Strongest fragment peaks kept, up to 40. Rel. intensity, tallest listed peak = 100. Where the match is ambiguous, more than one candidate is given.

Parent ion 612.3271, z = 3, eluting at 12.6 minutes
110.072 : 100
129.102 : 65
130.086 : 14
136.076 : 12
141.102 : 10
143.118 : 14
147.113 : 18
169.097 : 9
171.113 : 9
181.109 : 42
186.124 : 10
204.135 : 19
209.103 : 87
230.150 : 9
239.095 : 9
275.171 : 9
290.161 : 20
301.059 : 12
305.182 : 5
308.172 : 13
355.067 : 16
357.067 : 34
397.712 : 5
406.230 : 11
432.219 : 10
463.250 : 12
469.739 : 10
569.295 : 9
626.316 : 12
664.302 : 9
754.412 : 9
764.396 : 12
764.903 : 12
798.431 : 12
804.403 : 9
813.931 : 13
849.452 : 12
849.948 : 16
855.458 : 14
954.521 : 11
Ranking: {"HAVSEGTKAVTK(cam)YTSAK": "65%"}
Measured neutral mass: 1833.959 Da
Peak identities: H immonium 110.072; y_1-H2O 129.102; y_1-NH3 130.086; Y immonium 136.076; AV-CO internal 143.118; y_1 147.113; AV internal 171.113; a_2 181.109; b_2 209.103; TK internal 230.150; b_3-H2O 290.161; y_3 305.182; b_3 308.172; y_4 406.230; b_9-H2O(2+) 432.219; y_5 569.295; b_7-H2O 664.302; y_6 754.412; y_14(2+) 764.396; y_14(2+) iso1 764.903; y_15(2+) 813.931; y_16(2+) 849.452; y_16(2+) iso1 849.948; y_7 855.458; y_8 954.521

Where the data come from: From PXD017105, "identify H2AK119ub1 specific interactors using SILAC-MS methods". The sample was obtained from Homo sapiens. Sample details: strain: HEK293T; material: nuclear extract pull-down; extract: mononucleosome pull-down, in-gel digest; bait: H2AK119ub1 mononucleosome and unmodified H2A mononucleosome mixed. The proteins had been digested by trypsin. The fragmentation method was HCD, and the measurements were made on Q Exactive.